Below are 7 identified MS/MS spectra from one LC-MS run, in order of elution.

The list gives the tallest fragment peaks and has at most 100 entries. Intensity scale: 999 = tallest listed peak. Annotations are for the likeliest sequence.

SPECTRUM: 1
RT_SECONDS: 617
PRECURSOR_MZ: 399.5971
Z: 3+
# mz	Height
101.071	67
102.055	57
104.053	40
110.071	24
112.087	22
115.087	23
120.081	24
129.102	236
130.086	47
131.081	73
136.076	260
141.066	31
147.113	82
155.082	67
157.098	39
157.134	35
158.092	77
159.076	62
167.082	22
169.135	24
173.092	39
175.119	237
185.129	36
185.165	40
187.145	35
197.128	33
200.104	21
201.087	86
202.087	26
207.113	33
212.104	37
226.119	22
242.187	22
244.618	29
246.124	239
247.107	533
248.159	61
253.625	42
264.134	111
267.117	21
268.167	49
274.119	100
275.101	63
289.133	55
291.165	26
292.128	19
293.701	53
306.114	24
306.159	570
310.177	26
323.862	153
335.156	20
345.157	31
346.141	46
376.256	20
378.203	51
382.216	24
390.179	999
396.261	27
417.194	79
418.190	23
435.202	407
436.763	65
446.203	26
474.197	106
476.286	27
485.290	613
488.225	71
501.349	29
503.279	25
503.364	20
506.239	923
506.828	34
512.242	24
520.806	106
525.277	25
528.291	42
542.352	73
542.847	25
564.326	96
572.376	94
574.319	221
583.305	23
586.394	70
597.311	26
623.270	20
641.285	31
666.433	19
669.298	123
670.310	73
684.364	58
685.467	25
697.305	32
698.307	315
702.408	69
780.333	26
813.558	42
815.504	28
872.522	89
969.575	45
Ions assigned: y1 +K = 147.113; y2 +T = 248.159; y3 +K = 376.256; y5 +PV = 572.376; y6 +L = 685.467; y7 +K = 813.558; y9^2 +AQ = 506.828; y10^2 +A = 542.352; b2 +LA = 185.129; y1-H2O = 129.102; y1-NH3 = 130.086; a2 = 157.134; imm. Q = 101.071
Likeliest peptide: LAAQKLPVKTK
Match probability: 0.90
Modified residues: none
Intensity explained: 9%
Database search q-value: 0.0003
Observed mass: 1195.769 Da
Order taken from the database: A3-Q4, P7-V8
Looks chimeric with: ASAPGLKPVSGSK, charge 3, m/z 400.23; its peaks: b2 = 159.076; y3 = 291.165; y6 = 574.319; y8 = 815.504; y9 = 872.522; y10 = 969.575

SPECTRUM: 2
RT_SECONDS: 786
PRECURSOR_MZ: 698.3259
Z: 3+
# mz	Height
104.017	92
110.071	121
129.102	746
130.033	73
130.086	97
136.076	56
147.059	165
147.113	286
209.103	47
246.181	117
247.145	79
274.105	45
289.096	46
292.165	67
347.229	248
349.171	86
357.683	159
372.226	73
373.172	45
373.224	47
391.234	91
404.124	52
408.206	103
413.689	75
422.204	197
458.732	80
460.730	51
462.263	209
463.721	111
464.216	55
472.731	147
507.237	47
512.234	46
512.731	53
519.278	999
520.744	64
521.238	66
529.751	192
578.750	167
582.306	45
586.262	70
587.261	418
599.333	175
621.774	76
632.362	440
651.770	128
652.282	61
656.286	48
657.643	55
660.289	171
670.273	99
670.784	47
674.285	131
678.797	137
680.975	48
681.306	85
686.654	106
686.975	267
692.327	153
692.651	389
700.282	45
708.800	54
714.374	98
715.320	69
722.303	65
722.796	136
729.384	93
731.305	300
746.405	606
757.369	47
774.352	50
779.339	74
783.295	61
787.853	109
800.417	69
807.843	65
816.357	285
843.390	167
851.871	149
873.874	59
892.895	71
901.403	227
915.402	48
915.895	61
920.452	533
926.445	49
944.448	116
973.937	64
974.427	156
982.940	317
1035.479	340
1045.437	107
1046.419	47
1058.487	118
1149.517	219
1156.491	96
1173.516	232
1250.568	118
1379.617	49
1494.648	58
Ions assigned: y1 +K = 147.113; y2 +V = 246.181; y3 +T = 347.229; y5 +GD = 519.278; y6 +I = 632.362; y7 +N = 746.405; y8 +C[+71.0371] = 920.452; y8^2 = 460.730; y9 +D = 1035.479; y10 +N = 1149.517; y11 +T = 1250.568; y12 +E = 1379.617; y13 +D = 1494.648; y15^2 +AH = 851.871; y16^2 +V = 901.403; y17^2 +Y = 982.940; b2 +KY = 292.165; b3 +V = 391.234; b5 +AH = 599.333; b6^2 +D = 357.683; b7^2 +E = 422.204; b8 +T = 944.448; b8^2 = 472.731; b9 +N = 1058.487; b9^2 = 529.751; b10 +D = 1173.516; b10^2 = 587.261; b11^2 +C[+71.0371] = 674.285; b12^2 +N = 731.305; b13^2 +I = 787.853; b14^2 +G = 816.357; b15^2 +D = 873.874; b17^2 +TV = 973.937; y1-H2O = 129.102; y1-NH3 = 130.086; y7-NH3 = 729.384; y12-H2O^2 = 681.306; y16-NH3^2 = 892.895; y17-NH3^2 = 974.427; b3-H2O = 373.224; b5-NH3 = 582.306; b6-NH3^2 = 349.171; b7-NH3^2 = 413.689; b8-H2O = 926.445; b8-H2O^2 = 463.721; b8-NH3^2 = 464.216; b9-H2O^2 = 520.744; b9-NH3^2 = 521.238; b10-NH3 = 1156.491; b10-NH3^2 = 578.750; b12-H2O^2 = 722.303; b12-NH3^2 = 722.796; b13-NH3^2 = 779.339; b14-NH3^2 = 807.843; b16-H2O^2 = 915.402; p-H2O^3 = 692.327; p-NH3^3 = 692.651; int AH = 209.103; int GDT = 274.105; int C[+71.0371]N = 289.096; int GDTV = 373.172; int NDC[+71.0371] = 404.124; imm. H = 110.071; imm. Y = 136.076
Likeliest peptide: KYVAHDETNDC[+71.0371]NIGDTVK
Match probability: 0.90
Observed mass: 2091.956 Da

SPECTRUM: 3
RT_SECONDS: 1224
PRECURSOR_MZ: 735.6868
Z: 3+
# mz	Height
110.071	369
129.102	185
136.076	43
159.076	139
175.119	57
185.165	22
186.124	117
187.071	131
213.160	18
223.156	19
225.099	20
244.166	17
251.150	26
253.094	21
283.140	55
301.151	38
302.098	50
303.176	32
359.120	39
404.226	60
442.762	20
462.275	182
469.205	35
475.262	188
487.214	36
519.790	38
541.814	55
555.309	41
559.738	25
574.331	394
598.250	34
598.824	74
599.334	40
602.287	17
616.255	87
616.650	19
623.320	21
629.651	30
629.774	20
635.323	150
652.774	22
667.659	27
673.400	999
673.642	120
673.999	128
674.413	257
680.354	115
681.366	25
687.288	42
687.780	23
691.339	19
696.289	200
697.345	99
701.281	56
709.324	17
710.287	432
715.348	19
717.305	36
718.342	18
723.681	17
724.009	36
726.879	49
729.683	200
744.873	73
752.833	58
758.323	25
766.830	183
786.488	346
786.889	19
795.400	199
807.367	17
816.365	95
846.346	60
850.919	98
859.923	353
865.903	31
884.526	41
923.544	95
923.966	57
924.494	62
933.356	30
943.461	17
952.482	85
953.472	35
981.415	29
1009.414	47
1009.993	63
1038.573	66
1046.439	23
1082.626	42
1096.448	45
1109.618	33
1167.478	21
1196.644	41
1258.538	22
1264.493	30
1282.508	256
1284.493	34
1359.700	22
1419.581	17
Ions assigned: y1 +R = 175.119; y3 +GA = 303.176; y4 +T = 404.226; y5 +A = 475.262; y6 +V = 574.331; y7 +V = 673.400; y8 +I = 786.488; y9 +H = 923.544; y9^2 = 462.275; y10 +D = 1038.573; y10^2 = 519.790; y11 +A = 1109.618; y11^2 = 555.309; y12 +S = 1196.644; y12^2 = 598.824; y13 +Y = 1359.700; y13^2 = 680.354; y14^2 +E = 744.873; y15^2 +T = 795.400; y16^2 +E = 859.923; y17^2 +K = 923.966; y18^2 +G = 952.482; y18^3 = 635.323; y19^2 +D = 1009.993; y20^3 +A = 697.345; b2 +DA = 187.071; b3 +D = 302.098; b4 +G = 359.120; b5 +K = 487.214; b6 +E = 616.255; b7 +T = 717.305; b8 +E = 846.346; b9 +Y = 1009.414; b10 +S = 1096.448; b11 +A = 1167.478; b12 +D = 1282.508; b13^2 +H = 710.287; b14^2 +I = 766.830; b15^2 +V = 816.365; b16^2 +V = 865.903; y15-NH3^2 = 786.889; y16-H2O^2 = 850.919; b5-H2O = 469.205; b6-H2O = 598.250; b12-H2O = 1264.493; b13-H2O^2 = 701.281; b14-NH3^2 = 758.323; b15-H2O^2 = 807.367; a2 = 159.076; a9 = 981.415; p-H2O^3 = 729.683; int IV-CO = 185.165; int GK = 186.124; int IV = 213.160; int HI-CO = 223.156; int DH-CO = 225.099; int HI = 251.150; int DH = 253.094; int DGK = 301.151; imm. H = 110.071; imm. Y = 136.076
Likeliest peptide: DADGKETEYSADHIVVATGAR
Match probability: 0.99
Modified residues: none
Intensity explained: 78%
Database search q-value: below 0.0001
Observed mass: 2204.039 Da
Order taken from the database: G19-A20

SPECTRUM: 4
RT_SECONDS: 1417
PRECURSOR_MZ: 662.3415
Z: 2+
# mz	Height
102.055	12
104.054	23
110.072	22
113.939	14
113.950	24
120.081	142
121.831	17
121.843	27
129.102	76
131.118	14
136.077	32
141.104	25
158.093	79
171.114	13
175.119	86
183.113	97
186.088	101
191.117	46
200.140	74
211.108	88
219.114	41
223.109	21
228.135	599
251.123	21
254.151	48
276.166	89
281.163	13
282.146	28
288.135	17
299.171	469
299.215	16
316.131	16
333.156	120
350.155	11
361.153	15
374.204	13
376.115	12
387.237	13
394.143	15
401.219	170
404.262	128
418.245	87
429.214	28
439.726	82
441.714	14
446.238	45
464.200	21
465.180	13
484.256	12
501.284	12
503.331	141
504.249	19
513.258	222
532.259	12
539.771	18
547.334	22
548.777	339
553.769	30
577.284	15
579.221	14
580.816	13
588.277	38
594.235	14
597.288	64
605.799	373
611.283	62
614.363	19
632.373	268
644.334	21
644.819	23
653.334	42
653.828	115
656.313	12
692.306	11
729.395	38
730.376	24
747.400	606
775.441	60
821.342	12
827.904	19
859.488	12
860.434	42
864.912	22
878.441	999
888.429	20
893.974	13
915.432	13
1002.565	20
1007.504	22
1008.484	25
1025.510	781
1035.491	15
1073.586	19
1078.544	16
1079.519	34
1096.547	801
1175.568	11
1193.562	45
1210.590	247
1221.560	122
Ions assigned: y1 +R = 175.119; y2 +T = 276.166; y3 +K = 404.262; y4 +V = 503.331; y5 +E = 632.373; y6 +D = 747.400; y6^2 = 374.204; y7 +M = 878.441; y7^2 = 439.726; y8 +F = 1025.510; y8^2 = 513.258; y9 +A = 1096.547; y9^2 = 548.777; y10 +N = 1210.590; y10^2 = 605.799; b2 +IN = 228.135; b3 +A = 299.171; b4 +F = 446.238; b5 +M = 577.284; b6 +D = 692.306; y1-NH3 = 158.093; y3-NH3 = 387.237; y5-H2O = 614.363; y6-H2O = 729.395; y6-NH3 = 730.376; y7-H2O = 860.434; y8-H2O = 1007.504; y8-NH3 = 1008.484; y8-H2O^2 = 504.249; y9-H2O = 1078.544; y9-NH3 = 1079.519; y9-H2O^2 = 539.771; y10-NH3 = 1193.562; y10-NH3^2 = 597.288; b2-NH3 = 211.108; b3-H2O = 281.163; b3-NH3 = 282.146; b4-NH3 = 429.214; a2 = 200.140; a4 = 418.245; p-H2O^2 = 653.334; p-NH3^2 = 653.828; int NA = 186.088; int AF-CO = 191.117; int AF = 219.114; int NAF = 333.156; int AFM = 350.155; int MDE = 376.115; int FMD = 394.143; int NAFM = 464.200; int AFMD = 465.180; imm. E = 102.055; imm. M = 104.054; imm. F = 120.081
Likeliest peptide: INAFMDEVKTR
Match probability: 0.99
Modified residues: none
Intensity explained: 85%
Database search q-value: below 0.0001
Observed mass: 1322.668 Da
Order taken from the database: none

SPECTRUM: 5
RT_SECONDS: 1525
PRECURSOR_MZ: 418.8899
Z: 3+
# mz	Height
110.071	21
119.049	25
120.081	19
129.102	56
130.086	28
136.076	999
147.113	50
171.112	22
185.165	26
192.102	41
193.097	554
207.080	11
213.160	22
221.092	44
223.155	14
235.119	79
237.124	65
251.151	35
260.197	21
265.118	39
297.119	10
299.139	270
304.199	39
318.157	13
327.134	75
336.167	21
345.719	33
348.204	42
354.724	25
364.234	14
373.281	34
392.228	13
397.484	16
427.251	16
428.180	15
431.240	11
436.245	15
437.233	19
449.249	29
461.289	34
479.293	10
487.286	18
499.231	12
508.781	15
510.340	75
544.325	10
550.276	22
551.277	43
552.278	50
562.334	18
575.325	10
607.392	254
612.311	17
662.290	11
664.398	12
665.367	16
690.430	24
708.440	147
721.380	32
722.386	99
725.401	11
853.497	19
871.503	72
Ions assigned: y1 +K = 147.113; y2 +L = 260.197; y3 +I = 373.281; y4 +H = 510.340; y5 +P = 607.392; y5^2 = 304.199; y6 +T = 708.440; y6^2 = 354.724; y7 +Y = 871.503; b2 +GY = 221.092; y1-H2O = 129.102; y1-NH3 = 130.086; y6-H2O = 690.430; y6-H2O^2 = 345.719; y7-H2O = 853.497; y7-H2O^2 = 427.251; y8-H2O^2 = 508.781; a2 = 193.097; int HI-CO = 223.155; int PH = 235.119; int YT-CO = 237.124; int HI = 251.151; int YT = 265.118; int YY-CO = 299.139; int TPH-H2O = 318.157; int YY = 327.134; int TPH = 336.167; int PHI = 348.204; int HIL = 364.234; int YYT = 428.180; int TPHI = 449.249; int PHIL = 461.289; int YTPH = 499.231; imm. H = 110.071; imm. Y = 136.076
Likeliest peptide: GYYYTPHILK
Match probability: 0.99
Modified residues: none
Intensity explained: 84%
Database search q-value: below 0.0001
Observed mass: 1253.648 Da
Order taken from the database: G1-Y2

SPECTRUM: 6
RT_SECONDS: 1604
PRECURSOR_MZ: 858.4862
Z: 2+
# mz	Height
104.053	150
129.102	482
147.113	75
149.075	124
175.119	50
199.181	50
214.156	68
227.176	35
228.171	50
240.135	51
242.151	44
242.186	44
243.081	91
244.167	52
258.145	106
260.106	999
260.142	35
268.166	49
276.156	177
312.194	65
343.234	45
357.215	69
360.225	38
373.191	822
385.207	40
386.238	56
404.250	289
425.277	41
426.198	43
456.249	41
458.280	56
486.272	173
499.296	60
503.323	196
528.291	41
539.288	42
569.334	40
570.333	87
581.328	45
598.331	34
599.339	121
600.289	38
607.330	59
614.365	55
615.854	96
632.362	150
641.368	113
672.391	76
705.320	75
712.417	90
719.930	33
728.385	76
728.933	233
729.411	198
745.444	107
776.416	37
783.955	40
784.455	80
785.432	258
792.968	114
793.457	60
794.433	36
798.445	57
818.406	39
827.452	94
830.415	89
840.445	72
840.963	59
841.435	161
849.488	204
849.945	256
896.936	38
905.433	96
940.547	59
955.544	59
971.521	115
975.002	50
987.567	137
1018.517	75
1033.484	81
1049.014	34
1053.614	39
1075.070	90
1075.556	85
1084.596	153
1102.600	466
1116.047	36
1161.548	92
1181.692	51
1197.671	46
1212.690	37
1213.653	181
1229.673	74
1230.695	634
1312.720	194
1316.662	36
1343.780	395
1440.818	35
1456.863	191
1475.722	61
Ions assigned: y1 +K = 147.113; y2 +E = 276.156; y3 +K = 404.250; y4 +V = 503.323; y5 +E = 632.362; y6 +L = 745.444; y8 +EL = 987.567; y9 +D = 1102.600; y10 +K = 1230.695; y10^2 = 615.854; y11 +I = 1343.780; y11^2 = 672.391; y12 +I = 1456.863; y12^2 = 728.933; y13^2 +Q = 792.968; b2 +MQ = 260.106; b3 +I = 373.191; b4 +I = 486.272; b5 +K = 614.365; b8 +DEL = 971.521; b9 +L = 1084.596; b10 +E = 1213.653; b10^2 = 607.330; b11 +V = 1312.720; b12 +K = 1440.818; b13^2 +E = 785.432; y1-H2O = 129.102; y2-H2O = 258.145; y3-H2O = 386.238; y10-H2O = 1212.690; y12-H2O^2 = 719.930; y13-H2O^2 = 783.955; y13-NH3^2 = 784.455; b2-NH3 = 243.081; b10-H2O^2 = 598.331; a4 = 458.280; p-H2O^2 = 849.488; int II-CO = 199.181; int QI-CO = 214.156; int II = 227.176; int VK = 228.171; int QI = 242.151; int IK = 242.186; int IKD = 357.215; imm. M = 104.053
Likeliest peptide: MQIIKDELLEVKEK
Match probability: 0.99
Modified residues: none
Intensity explained: 68%
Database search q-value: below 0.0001
Observed mass: 1714.958 Da
Order taken from the database: E7-L8

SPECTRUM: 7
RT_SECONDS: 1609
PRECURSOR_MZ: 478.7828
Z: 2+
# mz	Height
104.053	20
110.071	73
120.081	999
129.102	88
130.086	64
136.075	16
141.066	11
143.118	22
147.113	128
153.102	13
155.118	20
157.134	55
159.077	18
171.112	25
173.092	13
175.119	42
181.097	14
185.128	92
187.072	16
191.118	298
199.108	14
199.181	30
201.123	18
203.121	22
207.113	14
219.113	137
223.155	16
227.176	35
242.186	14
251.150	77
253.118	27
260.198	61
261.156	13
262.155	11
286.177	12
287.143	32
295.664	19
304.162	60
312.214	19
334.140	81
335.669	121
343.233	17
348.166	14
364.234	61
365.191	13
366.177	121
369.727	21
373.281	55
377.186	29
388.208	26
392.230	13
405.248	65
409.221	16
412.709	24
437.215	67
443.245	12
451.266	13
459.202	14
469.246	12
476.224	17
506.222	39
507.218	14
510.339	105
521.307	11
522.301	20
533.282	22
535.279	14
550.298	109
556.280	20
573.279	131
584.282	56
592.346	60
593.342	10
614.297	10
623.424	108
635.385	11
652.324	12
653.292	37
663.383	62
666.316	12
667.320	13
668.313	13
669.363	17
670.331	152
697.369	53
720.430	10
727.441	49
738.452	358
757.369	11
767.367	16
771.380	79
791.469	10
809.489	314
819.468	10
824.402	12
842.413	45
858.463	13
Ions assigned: y1 +K = 147.113; y2 +L = 260.198; y3 +L = 373.281; y4 +H = 510.339; y5 +I = 623.424; y5^2 = 312.214; y6 +D = 738.452; y6^2 = 369.727; y7 +A = 809.489; y7^2 = 405.248; b2 +FA = 219.113; b3 +D = 334.140; b5 +IH = 584.282; b6 +L = 697.369; y1-H2O = 129.102; y1-NH3 = 130.086; y2-H2O = 242.186; a2 = 191.118; int AD-CO = 159.077; int AD = 187.072; int LL-CO = 199.181; int IH-CO = 223.155; int LL = 227.176; int IH = 251.150; int IHL = 364.234; int DIH = 366.177; int ADIH = 437.215; imm. H = 110.071; imm. F = 120.081
Likeliest peptide: FADIHLLK
Match probability: 0.99
Modified residues: none
Intensity explained: 64%
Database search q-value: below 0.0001
Observed mass: 955.551 Da
Order taken from the database: none
Looks chimeric with: IATPPWDR, charge 2, m/z 478.26; its peaks: y1 = 175.119; b2 = 185.128; b3 = 286.177; y3 = 476.224; y4 = 573.279; y5 = 670.331; y6 = 771.380; y7 = 842.413

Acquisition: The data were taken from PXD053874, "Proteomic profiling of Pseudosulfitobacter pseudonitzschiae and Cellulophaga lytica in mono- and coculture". Species in the dataset: Cellulophaga lytica and Pseudosulfitobacter pseudonitzschiae. Sample details: material: cells from agar colonies; medium: RMAR agar (1.2% agar). Digestion protease: trypsin. Instrument: Orbitrap Exploris 480; fragmentation: HCD.